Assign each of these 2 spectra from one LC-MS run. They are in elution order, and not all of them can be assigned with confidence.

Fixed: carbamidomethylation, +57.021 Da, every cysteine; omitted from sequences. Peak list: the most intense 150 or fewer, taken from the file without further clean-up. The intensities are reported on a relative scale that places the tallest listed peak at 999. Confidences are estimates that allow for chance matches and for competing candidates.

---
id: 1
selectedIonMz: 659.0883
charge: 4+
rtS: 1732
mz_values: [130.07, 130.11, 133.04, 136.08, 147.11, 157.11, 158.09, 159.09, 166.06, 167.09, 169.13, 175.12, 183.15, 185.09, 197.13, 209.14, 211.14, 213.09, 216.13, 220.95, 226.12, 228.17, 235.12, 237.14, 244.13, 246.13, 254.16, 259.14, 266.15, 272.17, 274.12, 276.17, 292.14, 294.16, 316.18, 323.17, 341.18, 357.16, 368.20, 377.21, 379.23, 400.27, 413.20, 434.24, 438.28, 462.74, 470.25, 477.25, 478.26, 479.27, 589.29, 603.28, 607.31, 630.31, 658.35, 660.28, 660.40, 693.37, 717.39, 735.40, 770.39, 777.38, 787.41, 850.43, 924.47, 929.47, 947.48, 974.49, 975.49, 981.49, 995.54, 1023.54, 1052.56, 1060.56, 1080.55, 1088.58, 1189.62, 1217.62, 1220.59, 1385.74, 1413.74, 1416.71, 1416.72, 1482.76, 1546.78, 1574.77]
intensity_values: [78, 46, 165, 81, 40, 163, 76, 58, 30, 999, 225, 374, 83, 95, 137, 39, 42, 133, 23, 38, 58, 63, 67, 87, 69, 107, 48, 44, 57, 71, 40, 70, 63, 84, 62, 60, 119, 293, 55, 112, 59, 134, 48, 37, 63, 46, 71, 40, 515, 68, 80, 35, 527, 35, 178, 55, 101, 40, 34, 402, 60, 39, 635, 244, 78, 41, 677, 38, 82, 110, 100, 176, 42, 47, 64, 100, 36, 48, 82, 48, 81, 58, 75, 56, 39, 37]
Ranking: no confident match

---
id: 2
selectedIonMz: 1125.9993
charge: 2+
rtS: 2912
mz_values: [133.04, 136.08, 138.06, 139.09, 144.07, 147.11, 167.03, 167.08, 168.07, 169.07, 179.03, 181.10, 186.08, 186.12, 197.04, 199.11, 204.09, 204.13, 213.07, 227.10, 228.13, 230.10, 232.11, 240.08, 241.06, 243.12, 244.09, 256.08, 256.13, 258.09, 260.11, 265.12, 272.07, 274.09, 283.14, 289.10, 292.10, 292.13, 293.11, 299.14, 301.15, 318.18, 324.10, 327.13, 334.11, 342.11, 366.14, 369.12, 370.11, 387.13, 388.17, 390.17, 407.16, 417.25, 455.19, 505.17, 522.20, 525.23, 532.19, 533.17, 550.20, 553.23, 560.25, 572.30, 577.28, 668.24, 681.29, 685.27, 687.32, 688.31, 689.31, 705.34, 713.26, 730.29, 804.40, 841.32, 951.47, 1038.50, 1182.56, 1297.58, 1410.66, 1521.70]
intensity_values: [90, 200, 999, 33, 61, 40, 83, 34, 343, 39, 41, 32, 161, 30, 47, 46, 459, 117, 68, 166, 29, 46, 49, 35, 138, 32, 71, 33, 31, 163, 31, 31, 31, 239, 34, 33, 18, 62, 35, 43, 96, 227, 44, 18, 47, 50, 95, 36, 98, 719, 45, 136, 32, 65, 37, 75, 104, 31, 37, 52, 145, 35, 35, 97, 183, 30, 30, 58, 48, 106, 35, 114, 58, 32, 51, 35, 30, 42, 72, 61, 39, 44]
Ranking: {"CPEYYQLDGSSFVQCVNGK": "leaning, 75%", "anything else": "doubtful, 25%"}
Peak labels:
  133.04 a1
  136.08 Y immonium
  147.11 y1
  186.12 y2-18
  204.13 y2
  230.10 a2
  240.08 b2-18
  258.09 b2
  301.15 y3-17
  318.18 y3
  369.12 b3-18
  387.13 b3
  388.17 internal VQC
  390.17 internal PEY
  417.25 y4
  455.19 internal YYQ
  522.20 a4
  532.19 b4-18
  550.20 b4
  553.23 internal PEYY
  560.25 y5-17
  577.28 y5
  681.29 internal PEYYQ
  685.27 a5
  688.31 y6-17
  689.31 y6-17 iso1
  705.34 y6
  713.26 b5
  804.40 y7
  841.32 b6
  951.47 y8
  1038.50 y9
  1182.56 y11
  1297.58 y12
  1410.66 y13
  1521.70 y14-17

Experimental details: Derived from Equus caballus. Synovial fluid treated with hyaluronidase, low-abundance proteins enriched with ProteoMiner beads, on-bead trypsin digestion with RapiGest; nano-LC C18 2 h gradient, Q Exactive HF positive DDA top12 HCD; Progenesis QI label-free quantification. Conditions of this sample: material: synovial fluid; health: osteoarthritis; extract: ProteoMiner low-abundance protein enrichment, on-bead tryptic digest. Protease: trypsin.